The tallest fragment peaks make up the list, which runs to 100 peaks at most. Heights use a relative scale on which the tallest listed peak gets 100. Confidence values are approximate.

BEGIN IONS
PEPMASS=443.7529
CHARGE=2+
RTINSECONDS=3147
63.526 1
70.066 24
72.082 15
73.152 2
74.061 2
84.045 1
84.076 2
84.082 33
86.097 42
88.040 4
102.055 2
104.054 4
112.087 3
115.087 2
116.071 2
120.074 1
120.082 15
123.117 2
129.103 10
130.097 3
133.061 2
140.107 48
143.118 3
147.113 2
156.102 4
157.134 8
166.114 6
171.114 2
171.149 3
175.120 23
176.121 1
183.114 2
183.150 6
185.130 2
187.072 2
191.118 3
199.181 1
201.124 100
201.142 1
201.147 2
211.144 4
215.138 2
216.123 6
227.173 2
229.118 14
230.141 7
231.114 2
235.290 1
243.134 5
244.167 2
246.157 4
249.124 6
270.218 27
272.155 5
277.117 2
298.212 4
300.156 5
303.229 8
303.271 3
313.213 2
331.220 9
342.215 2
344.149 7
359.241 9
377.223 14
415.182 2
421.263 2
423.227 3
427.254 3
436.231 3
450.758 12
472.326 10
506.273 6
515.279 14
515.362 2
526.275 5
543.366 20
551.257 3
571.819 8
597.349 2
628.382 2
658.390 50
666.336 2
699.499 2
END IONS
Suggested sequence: DIDALLAR, 0.99
Chemical formula: C38H67N11O13 | Theoretical neutral mass: 885.4920 Da | Mass error: -0.8 ppm | Matched intensity: 45% | Bonds covered: 6 of 7 | Taxon: Homo sapiens
Peak assignments:
  175.120 y(1)
  246.157 y(2)
  359.241 y(3)
  472.326 y(4)
  543.366 y(5)
  658.390 y(6)
  229.118 b(2)
  344.149 b(3)
  415.182 b(4)
  342.215 y(3)-NH3
  88.040 a(1)
  201.124 a(2)
  157.134 internal AL-CO
  185.130 internal AL
  187.072 internal DA
  298.212 internal ALL
  300.156 internal IDA
  86.097 imm L/I
  112.087 imm R-NH3
  176.121 y(1) isotope

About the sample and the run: The sample was sourced from Homo sapiens. Sample conditions: strain: U2OS; material: cells (histone gel bands from total extract). The digest was prepared with trypsin. Which instrument and fragmentation? Q Exactive HF and HCD.